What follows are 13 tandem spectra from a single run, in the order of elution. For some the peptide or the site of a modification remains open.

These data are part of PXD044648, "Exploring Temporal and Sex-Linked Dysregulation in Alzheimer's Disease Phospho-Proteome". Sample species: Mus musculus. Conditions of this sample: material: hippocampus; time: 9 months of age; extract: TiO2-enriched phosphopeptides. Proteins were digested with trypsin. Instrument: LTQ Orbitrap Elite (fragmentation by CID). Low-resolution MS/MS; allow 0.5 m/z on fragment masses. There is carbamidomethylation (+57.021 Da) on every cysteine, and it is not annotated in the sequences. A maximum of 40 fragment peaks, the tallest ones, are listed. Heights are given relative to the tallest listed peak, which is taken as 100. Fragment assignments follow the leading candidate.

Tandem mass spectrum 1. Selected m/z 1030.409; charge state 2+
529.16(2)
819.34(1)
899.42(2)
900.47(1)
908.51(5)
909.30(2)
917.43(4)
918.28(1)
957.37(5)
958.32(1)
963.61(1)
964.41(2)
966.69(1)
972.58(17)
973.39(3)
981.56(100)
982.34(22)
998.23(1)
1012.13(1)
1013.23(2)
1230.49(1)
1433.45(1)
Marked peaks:
  819.34 y8
  957.37 b18++
  1433.45 y14-H3PO4
  908.51 b18-H3PO4++
  981.56 prec-H3PO4++
Leading candidate: GRAEDEGS[Phospho]TEEGGKADEDK
How sure: 0.40
Also possible: GRAEDEGST[Phospho]EEGGKADEDK [0.20]
The doubt is over which residue is modified.

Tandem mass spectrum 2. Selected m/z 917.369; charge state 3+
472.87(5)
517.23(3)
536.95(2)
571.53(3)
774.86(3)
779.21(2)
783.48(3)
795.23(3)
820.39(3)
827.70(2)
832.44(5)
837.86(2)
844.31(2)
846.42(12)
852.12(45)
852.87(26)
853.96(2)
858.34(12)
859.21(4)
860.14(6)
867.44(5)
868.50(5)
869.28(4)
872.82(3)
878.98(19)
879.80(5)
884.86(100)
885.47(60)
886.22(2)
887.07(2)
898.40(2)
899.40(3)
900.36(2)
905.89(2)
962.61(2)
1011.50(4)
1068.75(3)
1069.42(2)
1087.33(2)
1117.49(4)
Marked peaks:
  517.23 y4
  472.87 y9++
  536.95 y10++
  832.44 y14++
  844.31 b8
  1087.33 b10
  1117.49 b20++
  571.53 y11-H3PO4++
  783.48 y14-H3PO4++
  962.61 y17-H3PO4++
  884.86 prec-H3PO4+++
Leading candidate: AVEEQGDDQDS[Phospho]EKS[Phospho]KPAGSDGERR
How sure: 0.80
Also possible: AVEEQGDDQDS[Phospho]EKSKPAGS[Phospho]DGERR [0.05]
The doubt is over which residue is modified.

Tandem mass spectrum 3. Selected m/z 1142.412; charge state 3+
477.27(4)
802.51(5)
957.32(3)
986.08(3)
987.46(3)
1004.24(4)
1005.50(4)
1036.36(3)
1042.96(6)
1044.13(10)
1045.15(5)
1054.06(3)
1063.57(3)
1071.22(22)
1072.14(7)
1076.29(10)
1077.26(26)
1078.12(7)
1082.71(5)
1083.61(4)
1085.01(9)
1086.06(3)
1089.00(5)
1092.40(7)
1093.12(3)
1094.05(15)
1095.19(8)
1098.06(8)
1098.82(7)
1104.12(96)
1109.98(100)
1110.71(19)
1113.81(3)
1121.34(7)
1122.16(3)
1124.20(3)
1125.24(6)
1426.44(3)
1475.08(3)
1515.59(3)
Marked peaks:
  986.08 y17++
  1036.36 y18++
  987.46 y18-H3PO4++
  1076.29 y29-H2O+++
  1085.01 b20-H3PO4++
  1044.13 y28-H2O+++ or y28-NH3+++
  1109.98 prec-H3PO4+++
Leading candidate: T[Phospho]PTPLM[Oxidation]ANDSTETS[Phospho]EAGEEEEDHEGDSENK
How sure: 0.15
Also possible: TPTPLM[Oxidation]ANDS[Phospho]TETS[Phospho]EAGEEEEDHEGDSENK [0.10]; TPT[Phospho]PLM[Oxidation]ANDSTETS[Phospho]EAGEEEEDHEGDSENK [0.10]
The doubt is over which residue is modified.

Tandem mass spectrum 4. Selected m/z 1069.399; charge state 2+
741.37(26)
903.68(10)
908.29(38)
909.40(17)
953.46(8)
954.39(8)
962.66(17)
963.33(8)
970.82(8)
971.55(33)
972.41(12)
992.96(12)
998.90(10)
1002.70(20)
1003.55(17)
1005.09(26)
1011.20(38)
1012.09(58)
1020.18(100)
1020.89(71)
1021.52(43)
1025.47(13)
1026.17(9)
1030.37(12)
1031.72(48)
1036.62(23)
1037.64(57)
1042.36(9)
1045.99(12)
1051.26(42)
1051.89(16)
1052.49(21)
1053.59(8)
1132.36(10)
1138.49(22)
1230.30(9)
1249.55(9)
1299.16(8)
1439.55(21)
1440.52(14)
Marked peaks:
  741.37 y6
  908.29 y7
  1138.49 y9
  1439.55 y12
  1005.09 y17++
  1230.30 b11
  1132.36 b11-H3PO4
  1020.18 prec-H3PO4++
  909.40 y7 iso1
  1440.52 y12 iso1
Leading candidate: ESDS[Phospho]AEGDETES[Phospho]PEQLVR
How sure: 0.55
Also possible: ES[Phospho]DSAEGDETES[Phospho]PEQLVR [0.30]
The doubt is over which residue is modified.

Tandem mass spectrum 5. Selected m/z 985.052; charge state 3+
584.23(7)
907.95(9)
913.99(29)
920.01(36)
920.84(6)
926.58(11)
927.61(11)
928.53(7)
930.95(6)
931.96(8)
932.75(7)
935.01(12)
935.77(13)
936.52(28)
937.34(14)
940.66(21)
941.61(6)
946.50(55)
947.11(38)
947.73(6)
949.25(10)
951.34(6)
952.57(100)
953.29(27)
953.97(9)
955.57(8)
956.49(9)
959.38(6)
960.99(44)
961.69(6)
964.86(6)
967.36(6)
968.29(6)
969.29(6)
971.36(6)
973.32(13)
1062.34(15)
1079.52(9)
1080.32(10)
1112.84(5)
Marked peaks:
  584.23 y4
  951.34 y7
  1062.34 y8-H2O
  920.01 y15-H2O++
  953.29 b18-H3PO4++
  1080.32 y8 or b10-NH3
  952.57 prec-H3PO4+++
Leading candidate: RS[Phospho]PQGSSESTSSDKEDDEAT[Phospho]DYVFR
How sure: 0.20
Also possible: RSPQGSS[Phospho]ESTSSDKEDDEAT[Phospho]DYVFR [0.05]; RSPQGSSESTSS[Phospho]DKEDDEAT[Phospho]DYVFR [0.05]; RSPQGS[Phospho]SESTSSDKEDDEAT[Phospho]DYVFR [0.05]
The doubt is over which residue is modified.

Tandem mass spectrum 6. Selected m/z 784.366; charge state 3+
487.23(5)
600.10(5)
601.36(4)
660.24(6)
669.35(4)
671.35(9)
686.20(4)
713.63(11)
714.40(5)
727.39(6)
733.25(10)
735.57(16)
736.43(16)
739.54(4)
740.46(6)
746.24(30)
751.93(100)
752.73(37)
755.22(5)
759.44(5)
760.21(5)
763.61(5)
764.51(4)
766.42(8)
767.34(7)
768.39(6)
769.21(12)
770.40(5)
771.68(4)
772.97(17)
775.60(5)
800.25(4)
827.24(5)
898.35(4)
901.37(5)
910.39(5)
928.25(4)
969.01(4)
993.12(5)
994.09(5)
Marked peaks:
  733.25 b14++
  669.35 y5-NH3
  994.09 y19-H3PO4++
  751.93 prec-H3PO4+++
Leading candidate: HEGLAETPETSPESLSFS[Phospho]PKK
How sure: 0.65
Also possible: HEGLAETPETSPESLS[Phospho]FSPKK [0.10]
The doubt is over which residue is modified.

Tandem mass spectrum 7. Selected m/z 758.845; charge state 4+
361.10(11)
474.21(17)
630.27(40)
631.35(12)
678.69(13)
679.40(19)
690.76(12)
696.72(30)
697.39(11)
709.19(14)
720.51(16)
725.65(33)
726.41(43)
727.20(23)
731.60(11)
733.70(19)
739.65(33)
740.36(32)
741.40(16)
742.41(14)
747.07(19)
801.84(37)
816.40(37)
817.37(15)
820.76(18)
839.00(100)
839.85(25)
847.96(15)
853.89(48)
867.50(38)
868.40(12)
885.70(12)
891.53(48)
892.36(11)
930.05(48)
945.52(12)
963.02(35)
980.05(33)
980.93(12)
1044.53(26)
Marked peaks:
  361.10 y3
  474.21 y4
  630.27 y6
  816.40 y8
  945.52 y9
  678.69 y13++
  725.65 b13++
  839.00 b15++
  867.50 b16++
  980.05 b18++
  1044.53 b19++
  696.72 b19+++
  739.65 b20+++
  801.84 b22+++
  820.76 b23+++
  853.89 b24+++
  891.53 b25+++
  963.02 b27+++
  930.05 b26+++ or b27-H3PO4+++
  631.35 y6 iso1
  817.37 y8 iso1
Leading candidate: DSHS[Phospho]PEGSTATYHLLGPQEEGEGVLDVK
How sure: 0.45
Also possible: DSHSPEGS[Phospho]TATYHLLGPQEEGEGVLDVK [0.15]; DS[Phospho]HSPEGSTATYHLLGPQEEGEGVLDVK [0.10]; DSHSPEGST[Phospho]ATYHLLGPQEEGEGVLDVK [0.05]
The doubt is over which residue is modified.

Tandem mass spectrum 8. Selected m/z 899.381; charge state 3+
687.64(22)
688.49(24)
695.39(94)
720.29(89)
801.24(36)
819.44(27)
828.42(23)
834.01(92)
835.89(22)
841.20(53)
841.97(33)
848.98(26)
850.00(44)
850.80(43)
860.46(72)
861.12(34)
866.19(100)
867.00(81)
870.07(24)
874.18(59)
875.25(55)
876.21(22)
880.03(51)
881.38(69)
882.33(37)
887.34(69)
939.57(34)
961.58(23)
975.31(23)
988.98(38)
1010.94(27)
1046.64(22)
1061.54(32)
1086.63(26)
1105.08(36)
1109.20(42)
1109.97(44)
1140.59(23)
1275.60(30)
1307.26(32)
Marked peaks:
  720.29 y8
  819.44 y9
  695.39 y15++
  975.31 y19++
  1010.94 y20++
  1105.08 y22++
  1307.26 b12
  939.57 b18++
  988.98 b19++
  834.01 b17-H3PO4++
  1275.60 b26++ or y14-NH3
Leading candidate: SDDGLSTAS[Phospho]S[Phospho]PEPGTSDLVGSASSALK
How sure: 0.75

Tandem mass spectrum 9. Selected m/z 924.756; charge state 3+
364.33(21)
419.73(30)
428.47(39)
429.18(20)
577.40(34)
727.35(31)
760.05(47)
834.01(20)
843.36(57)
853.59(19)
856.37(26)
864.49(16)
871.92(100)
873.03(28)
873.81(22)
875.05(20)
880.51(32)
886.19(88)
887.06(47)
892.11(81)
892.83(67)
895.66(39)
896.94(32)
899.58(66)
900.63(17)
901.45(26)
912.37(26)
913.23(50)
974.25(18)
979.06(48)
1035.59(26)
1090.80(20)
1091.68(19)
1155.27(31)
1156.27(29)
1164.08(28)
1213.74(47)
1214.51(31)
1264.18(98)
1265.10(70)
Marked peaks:
  727.35 y6
  364.33 y6++
  856.37 y7
  577.40 y10++
  760.05 y13++
  871.92 y15++
  979.06 y17++
  1035.59 y18++
  1164.08 y20++
  1213.74 y21++
  1264.18 y22++
  912.37 b8-NH3
  974.25 b18-H3PO4++
  901.45 a8
  429.18 b4-NH3 or y7++
  843.36 y14++ or y22+++
  892.11 prec-H3PO4+++
Leading candidate: NMTVEQLLTGS[Phospho]PTS[Phospho]PTVEPEKPTR
How sure: 0.80
Also possible: NMTVEQLLTGS[Phospho]PT[Phospho]SPTVEPEKPTR [0.10]
The doubt is over which residue is modified.

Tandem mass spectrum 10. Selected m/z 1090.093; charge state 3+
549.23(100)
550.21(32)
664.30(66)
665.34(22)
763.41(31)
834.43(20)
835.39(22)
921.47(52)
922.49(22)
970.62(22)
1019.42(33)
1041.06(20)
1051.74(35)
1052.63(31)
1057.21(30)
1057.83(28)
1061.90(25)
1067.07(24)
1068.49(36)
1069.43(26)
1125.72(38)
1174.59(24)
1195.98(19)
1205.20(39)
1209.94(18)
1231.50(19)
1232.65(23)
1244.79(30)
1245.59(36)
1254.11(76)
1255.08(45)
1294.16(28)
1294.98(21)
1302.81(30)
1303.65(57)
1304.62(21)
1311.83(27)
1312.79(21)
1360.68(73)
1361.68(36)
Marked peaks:
  549.23 y4
  664.30 y5
  763.41 y6
  834.43 y7
  921.47 y8
  1068.49 y9
  1231.50 y10
  1019.42 b17++
  1174.59 b19++
  1302.81 b22++
  1360.68 b23++
  970.62 b17-H3PO4++
  1125.72 b19-H3PO4++
  1294.16 b22-H2O++
  1311.83 b23-H3PO4++
  1057.83 prec-H3PO4+++
  550.21 y4 iso1
  665.34 y5 iso1
  922.49 y8 iso1
  1069.43 y9 iso1
Leading candidate: S[Phospho]AVHYDEDSGSEEET[Phospho]LQYFSAVDPNYR
How sure: 0.15
Also possible: S[Phospho]AVHYDEDS[Phospho]GSEEETLQYFSAVDPNYR [0.15]; S[Phospho]AVHYDEDSGS[Phospho]EEETLQYFSAVDPNYR [0.15]; SAVHYDEDS[Phospho]GSEEET[Phospho]LQYFSAVDPNYR [0.10]
The doubt is over which residue is modified.

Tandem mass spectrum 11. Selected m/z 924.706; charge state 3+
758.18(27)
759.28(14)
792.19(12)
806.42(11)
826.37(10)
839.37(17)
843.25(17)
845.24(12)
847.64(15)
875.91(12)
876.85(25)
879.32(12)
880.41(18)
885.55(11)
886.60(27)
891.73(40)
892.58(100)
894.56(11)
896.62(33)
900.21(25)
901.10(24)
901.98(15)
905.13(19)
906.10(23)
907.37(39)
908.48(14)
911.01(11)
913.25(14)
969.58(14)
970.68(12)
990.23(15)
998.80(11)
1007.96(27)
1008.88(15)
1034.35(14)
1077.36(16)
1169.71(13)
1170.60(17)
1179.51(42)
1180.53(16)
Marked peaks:
  843.25 y7
  990.23 y8
  1077.36 y9
  875.91 y15++
  1007.96 y17++
  1179.51 y20++
  758.18 b6
  907.37 b7-H2O
  759.28 b6 iso1
  908.48 b7-H2O iso1
Leading candidate: DLWPM[Oxidation]VS[Phospho]PEDTQSLSFSEES[Phospho]PSK
How sure: 0.55
Also possible: DLWPM[Oxidation]VS[Phospho]PEDTQSLSFSEESPS[Phospho]K [0.15]; DLWPM[Oxidation]VSPEDTQS[Phospho]LSFSEES[Phospho]PSK [0.10]; DLWPM[Oxidation]VSPEDT[Phospho]QSLSFSEES[Phospho]PSK [0.05]
The doubt is over which residue is modified.

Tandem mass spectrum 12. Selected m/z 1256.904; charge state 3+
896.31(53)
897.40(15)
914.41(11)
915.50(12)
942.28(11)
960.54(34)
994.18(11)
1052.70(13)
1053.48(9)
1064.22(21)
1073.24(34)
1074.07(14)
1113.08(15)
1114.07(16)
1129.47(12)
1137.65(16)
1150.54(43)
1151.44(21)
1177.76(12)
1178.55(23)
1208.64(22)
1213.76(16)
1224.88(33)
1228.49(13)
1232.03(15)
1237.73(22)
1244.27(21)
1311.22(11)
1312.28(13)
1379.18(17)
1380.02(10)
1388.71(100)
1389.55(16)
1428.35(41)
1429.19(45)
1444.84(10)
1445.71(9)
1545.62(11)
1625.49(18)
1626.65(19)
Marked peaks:
  1150.54 y10
  1113.08 y21++
  1177.76 y22++
  1428.35 y27++
  914.41 b9
  1052.70 y10-H3PO4
  896.31 b9-H2O
  1064.22 y21-H3PO4++ or y20++
  897.40 b9-H2O iso1
  1151.44 y10 iso1
Leading candidate: EGSLGDELLPLGYAEPEPQEGAS[Phospho]AGAPS[Phospho]PTLELASR
How sure: 0.25
Also possible: EGSLGDELLPLGYAEPEPQEGAS[Phospho]AGAPSPTLELAS[Phospho]R [0.10]; EGS[Phospho]LGDELLPLGYAEPEPQEGASAGAPS[Phospho]PTLELASR [0.05]; EGSLGDELLPLGY[Phospho]AEPEPQEGASAGAPS[Phospho]PTLELASR [0.05]
The doubt is over which residue is modified.

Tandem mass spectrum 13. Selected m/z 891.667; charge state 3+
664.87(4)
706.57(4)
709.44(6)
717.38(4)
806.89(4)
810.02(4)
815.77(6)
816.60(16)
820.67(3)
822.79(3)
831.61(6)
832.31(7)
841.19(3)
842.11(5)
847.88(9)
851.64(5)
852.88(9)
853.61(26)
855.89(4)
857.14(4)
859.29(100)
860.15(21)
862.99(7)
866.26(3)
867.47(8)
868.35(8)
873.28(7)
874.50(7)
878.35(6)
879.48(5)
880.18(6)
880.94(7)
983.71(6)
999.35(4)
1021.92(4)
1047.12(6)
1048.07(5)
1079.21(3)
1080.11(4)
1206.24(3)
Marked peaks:
  709.44 y6
  816.60 b14++
  859.29 prec-H3PO4+++
Leading candidate: S[Phospho]GSYDEASEEITDS[Phospho]FWEVGNYK
How sure: 0.10
Also possible: S[Phospho]GSYDEAS[Phospho]EEITDSFWEVGNYK [0.10]; SGS[Phospho]YDEASEEITDS[Phospho]FWEVGNYK [0.05]; S[Phospho]GS[Phospho]YDEASEEITDSFWEVGNYK [0.05]
The doubt is over which residue is modified.